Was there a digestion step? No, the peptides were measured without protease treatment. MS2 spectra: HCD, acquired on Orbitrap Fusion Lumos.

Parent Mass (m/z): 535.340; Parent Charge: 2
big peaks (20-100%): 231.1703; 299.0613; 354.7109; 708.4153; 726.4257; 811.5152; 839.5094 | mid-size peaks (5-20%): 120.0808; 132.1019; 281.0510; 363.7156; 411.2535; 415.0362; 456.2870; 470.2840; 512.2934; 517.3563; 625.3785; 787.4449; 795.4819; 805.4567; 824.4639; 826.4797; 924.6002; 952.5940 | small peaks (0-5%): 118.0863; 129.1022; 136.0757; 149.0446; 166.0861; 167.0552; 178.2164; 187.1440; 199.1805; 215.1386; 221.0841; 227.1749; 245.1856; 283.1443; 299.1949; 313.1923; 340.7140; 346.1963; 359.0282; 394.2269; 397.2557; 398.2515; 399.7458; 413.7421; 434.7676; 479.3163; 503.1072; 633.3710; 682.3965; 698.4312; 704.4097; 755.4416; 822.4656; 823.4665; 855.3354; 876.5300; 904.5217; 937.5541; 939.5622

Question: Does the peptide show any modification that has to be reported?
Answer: Nope.

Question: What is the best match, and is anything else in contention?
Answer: RIQNLTILV (very strong, 99%)

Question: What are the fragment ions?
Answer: 118.0863: y1, 231.1703: y2, 398.2515: b3, 512.2934: b4, 625.3785: b5, 313.1923: b5^2, 726.4257: b6, 363.7156: b6^2, 839.5094: b7, 952.5940: b8, 708.4153: b6-H2O, 354.7109: b6-H2O^2, 411.2535: b7-H2O^2, 698.4312: a6, 811.5152: a7, 924.6002: a8, 187.1440: internal-LT-CO, 199.1805: internal-IL-CO, 215.1386: internal-LT, 227.1749: internal-IL

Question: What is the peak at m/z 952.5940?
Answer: The signal at m/z 952.5940 corresponds to b8, namely the first 8 residues (RIQNLTIL), charge 1+.

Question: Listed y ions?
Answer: y1 and y2.